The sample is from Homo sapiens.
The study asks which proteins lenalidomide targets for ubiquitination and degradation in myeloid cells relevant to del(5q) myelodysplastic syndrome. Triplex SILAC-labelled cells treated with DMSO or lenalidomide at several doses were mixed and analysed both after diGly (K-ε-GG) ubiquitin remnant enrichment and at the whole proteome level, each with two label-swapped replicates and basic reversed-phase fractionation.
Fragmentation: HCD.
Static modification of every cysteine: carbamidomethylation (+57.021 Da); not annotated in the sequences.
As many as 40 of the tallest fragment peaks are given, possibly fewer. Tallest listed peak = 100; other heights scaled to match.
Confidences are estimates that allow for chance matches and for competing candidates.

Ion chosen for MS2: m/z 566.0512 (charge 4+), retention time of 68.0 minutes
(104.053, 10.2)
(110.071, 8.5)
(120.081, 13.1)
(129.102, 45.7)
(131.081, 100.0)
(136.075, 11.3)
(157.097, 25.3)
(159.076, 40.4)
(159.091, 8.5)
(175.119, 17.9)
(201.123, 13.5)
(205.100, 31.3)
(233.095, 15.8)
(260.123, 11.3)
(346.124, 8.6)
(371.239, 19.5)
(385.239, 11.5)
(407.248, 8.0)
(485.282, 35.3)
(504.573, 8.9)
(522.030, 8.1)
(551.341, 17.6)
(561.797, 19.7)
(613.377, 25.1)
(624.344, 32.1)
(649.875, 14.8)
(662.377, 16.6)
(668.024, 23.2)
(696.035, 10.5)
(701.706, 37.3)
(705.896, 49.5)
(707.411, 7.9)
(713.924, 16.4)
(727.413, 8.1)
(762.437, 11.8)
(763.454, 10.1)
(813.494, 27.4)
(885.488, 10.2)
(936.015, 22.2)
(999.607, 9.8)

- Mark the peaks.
  175.119: y1+ +R
371.239: y3+ +PV
485.282: y4+ +N
613.377: y5+ +K
813.494: y7+ +SL
407.248: y7++
649.875: y12++
713.924: y13++ +K
763.454: y14++ +V
885.488: y16++ +DE
936.015: y17++ +T
624.344: y17+++
668.024: y18+++ +M
701.706: y19+++ +T
159.076: b2+ +SA
260.123: b3+ +T
131.081: a2+
561.797: parent-NH3++++
201.123: internal-SL
205.100: internal-TM-CO
233.095: internal-TM
346.124: internal-TDE
104.053: imm. M

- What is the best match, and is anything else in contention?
  SATMTDEVKDLASVSLKNPVR (0.99)

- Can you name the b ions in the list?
  b2 and b3.